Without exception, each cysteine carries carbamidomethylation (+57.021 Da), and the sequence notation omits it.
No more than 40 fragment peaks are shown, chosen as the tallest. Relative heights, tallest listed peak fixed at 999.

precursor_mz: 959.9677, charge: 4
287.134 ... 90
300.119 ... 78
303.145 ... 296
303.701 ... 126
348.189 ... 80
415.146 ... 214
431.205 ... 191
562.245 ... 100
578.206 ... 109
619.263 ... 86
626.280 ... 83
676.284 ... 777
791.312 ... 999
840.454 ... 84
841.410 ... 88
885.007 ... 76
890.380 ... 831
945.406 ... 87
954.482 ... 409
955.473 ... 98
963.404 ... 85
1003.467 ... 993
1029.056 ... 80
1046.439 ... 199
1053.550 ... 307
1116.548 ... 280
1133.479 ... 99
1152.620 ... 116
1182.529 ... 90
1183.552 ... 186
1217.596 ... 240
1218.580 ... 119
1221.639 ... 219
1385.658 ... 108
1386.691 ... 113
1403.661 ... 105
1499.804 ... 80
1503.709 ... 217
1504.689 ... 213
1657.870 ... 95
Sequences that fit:
- LSKPEDVANVVSFLASPDSDYVTGQTILVDGGMQFH (highly likely)
Modified residues: none
Theoretical neutral mass: 3835.8615 Da
Bond coverage: 17 of 35
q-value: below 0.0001
Taxon: Streptococcus mutans
Observed mass: 3835.842 Da
What each peak is: 303.145 y2, 431.205 y3, 562.245 y4, 619.263 y5, 676.284 y6, 791.312 y7, 890.380 y8, 1003.467 y9, 1116.548 y10, 1217.596 y11, 1503.709 y14, 840.454 b8, 954.482 b9, 1053.550 b10, 1152.620 b11, 1499.804 b14, 1657.870 b16, 1385.658 y13-17, 1221.639 b12-18, 955.473 prec-18^4, 287.134 internal TGQ, 300.119 internal SPD, 348.189 internal SFL, 415.146 internal PDSD, 578.206 internal PDSDY, 626.280 internal PEDVAN

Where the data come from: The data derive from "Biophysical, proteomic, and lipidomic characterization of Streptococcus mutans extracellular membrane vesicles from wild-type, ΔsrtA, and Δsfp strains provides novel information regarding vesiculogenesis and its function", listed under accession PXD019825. organism=Streptococcus mutans serotype C. Experimental condition: material: cytoplasmic membrane; medium: Terleckyj defined medium; genotype: sfp deletion. Digestion was done with trypsin. MS/MS acquired on Q Exactive HF.